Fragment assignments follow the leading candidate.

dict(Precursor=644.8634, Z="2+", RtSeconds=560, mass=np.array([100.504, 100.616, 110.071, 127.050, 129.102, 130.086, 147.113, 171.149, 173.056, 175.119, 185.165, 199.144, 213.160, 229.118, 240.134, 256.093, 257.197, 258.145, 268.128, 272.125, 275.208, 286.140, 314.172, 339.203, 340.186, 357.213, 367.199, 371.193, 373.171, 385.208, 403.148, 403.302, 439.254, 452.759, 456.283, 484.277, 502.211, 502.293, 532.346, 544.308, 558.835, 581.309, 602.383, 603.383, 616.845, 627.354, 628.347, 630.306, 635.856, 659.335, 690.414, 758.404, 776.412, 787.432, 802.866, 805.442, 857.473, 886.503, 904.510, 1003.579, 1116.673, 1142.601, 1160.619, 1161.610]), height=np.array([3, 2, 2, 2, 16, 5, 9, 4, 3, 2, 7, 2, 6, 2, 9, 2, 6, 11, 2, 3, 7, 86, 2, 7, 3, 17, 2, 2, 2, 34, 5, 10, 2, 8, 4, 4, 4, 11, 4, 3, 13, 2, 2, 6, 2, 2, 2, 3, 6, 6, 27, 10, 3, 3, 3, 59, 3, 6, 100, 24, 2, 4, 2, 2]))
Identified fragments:
y1-H2O: 129.10
y1-NH3: 130.09
y1: 147.11
int VV-CO: 171.15
b2: 173.06
int LV-CO: 185.17
int VV: 199.14
int LV: 213.16
int DL: 229.12
y2-H2O: 257.20
a3: 258.15
b3-H2O: 268.13
y2: 275.21
b3: 286.14
int VVD: 314.17
a4: 357.21
b4-H2O: 367.20
int VDSA: 373.17
b4: 385.21
int DSAE: 403.15
y3: 403.30
y8²⁺: 452.76
a5: 456.28
b5: 484.28
y9²⁺: 502.29
y4: 532.35
y10²⁺: 558.84
y5: 603.38
precursor-H2O²⁺: 635.86
y6: 690.41
y7-H2O: 787.43
y7: 805.44
y8-H2O: 886.50
y8: 904.51
y9: 1003.58
y10: 1116.67
b11: 1142.60
Plausible peptides:
1. GDLVVDSAEKKK (0.90)
Molecular formula: C55H97N15O20 | Mass error: +6.8 ppm | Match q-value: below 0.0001 | Organism: Akkermansia muciniphila | Precursor neutral mass: 1287.712 Da

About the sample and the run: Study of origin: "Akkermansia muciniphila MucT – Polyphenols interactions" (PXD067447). Organism(s): Akkermansia muciniphila ATCC BAA-835. The sample was digested using trypsin. Mass spectrometer Orbitrap Exploris 480, fragmentation HCD.